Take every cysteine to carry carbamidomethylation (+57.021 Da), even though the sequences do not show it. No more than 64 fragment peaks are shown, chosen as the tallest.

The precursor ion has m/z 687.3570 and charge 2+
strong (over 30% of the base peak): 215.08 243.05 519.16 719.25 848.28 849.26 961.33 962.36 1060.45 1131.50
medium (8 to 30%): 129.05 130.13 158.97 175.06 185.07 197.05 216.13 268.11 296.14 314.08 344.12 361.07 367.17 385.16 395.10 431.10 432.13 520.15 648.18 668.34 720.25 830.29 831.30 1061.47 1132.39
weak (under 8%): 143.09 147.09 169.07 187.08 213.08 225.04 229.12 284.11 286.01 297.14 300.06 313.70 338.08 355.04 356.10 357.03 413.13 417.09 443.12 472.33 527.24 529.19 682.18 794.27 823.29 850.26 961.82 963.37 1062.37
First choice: ELAVIEAESAWR [0.99]
Mass error: +0.6 ppm | Matched intensity: 68% | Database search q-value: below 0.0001 | From protein: Uncharacterized protein (Tery_1159, Q116Q4) | Residues: 317-328 | Neutral mass: 1372.699 Da | Residues whose order the peaks leave open: E1-L2
Identified fragments:
- y8, 961.33
- y7, 848.28
- y6, 719.25
- y9, 1060.45
- b2, 243.05
- y10, 1131.50
- y7 13C, 849.26
- y4, 519.16
- a2, 215.08
- b3, 314.08
- b3-18, 296.14
- y10 13C, 1132.39
- y7-18, 830.29
- y1, 175.06
- y5, 648.18
- y6 13C, 720.25
- y9 13C, 1061.47
- b4-18, 395.10
- y2-17, 344.12
- a4, 385.16
- y4 13C, 520.15
- y3, 432.13
- y2, 361.07
- Imm-W, 158.97
- b4, 413.13
- b2-18, 225.04
- a3, 286.01

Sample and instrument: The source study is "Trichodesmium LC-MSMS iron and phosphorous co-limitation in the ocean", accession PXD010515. The material is from Trichodesmium erythraeum IMS101. Experimental condition: strain: IMS101. Protease: trypsin. Which instrument? Orbitrap Fusion. Fragment masses are of low resolution, good to about 0.5 m/z.